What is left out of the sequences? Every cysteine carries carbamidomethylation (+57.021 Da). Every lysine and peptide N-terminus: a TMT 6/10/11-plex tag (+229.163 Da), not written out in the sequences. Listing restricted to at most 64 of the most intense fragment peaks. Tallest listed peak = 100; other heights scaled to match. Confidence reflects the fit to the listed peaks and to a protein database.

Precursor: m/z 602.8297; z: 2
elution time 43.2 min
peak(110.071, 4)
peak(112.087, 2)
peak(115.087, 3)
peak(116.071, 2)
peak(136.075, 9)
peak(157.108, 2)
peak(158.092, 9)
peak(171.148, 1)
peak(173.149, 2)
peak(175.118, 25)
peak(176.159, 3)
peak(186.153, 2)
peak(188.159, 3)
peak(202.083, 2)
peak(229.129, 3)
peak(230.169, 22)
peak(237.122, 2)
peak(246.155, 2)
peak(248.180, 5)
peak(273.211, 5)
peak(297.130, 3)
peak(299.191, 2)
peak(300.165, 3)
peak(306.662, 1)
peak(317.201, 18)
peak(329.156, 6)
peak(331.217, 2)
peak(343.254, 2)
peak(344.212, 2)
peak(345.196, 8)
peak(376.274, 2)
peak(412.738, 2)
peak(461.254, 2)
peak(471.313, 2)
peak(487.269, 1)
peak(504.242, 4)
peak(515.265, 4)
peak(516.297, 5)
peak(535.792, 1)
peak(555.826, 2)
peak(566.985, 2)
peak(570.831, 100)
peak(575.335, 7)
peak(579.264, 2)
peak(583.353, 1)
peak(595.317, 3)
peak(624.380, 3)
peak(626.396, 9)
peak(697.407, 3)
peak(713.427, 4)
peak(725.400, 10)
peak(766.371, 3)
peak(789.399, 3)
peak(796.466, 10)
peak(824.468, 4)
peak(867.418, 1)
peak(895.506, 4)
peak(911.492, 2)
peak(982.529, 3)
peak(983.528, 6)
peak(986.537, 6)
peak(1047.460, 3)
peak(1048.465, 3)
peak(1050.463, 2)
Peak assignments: 112.09 -> immonium R-NH3, 157.11 -> y1-H2O, 158.09 -> y1-NH3, 175.12 -> y1, 229.13 -> y2-NH3, 230.17 -> cleaved tag, 246.16 -> y2, 300.17 -> y3-NH3, 317.20 -> a1, 345.20 -> b1, 515.27 -> b3-CH4SO, 570.83 -> prec-CH4SO²⁺, 579.26 -> b3, 626.40 -> y6, 713.43 -> y7, 725.40 -> b5-CH4SO, 789.40 -> b5, 796.47 -> y8-CH4SO, 824.47 -> b6-CH4SO, 895.51 -> b7-CH4SO
Sequence: DM(ox)SPLVAAR
ID confidence: 0.99
Monoisotopic mass: 1203.6484 Da
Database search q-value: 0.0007
Protein match: DNA (cytosine-5)-methyltransferase 1 (Dnmt1, P13864)
Organism: Mus musculus
Order not fixed by the main ion series: P4-L5, V6-A7

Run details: Material from Mus musculus was analysed. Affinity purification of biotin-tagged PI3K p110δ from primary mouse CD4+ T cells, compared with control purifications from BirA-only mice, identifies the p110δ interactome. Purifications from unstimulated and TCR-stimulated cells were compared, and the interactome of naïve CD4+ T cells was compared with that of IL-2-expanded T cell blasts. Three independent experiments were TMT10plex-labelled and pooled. Sample details: material: CD4+ T cell blasts; extract: streptavidin affinity purification; mixed: p110δ-AviTag vs control pull-down, unstimulated vs TCR-stimulated. The digest was prepared with trypsin. Setup: Q Exactive Plus, HCD.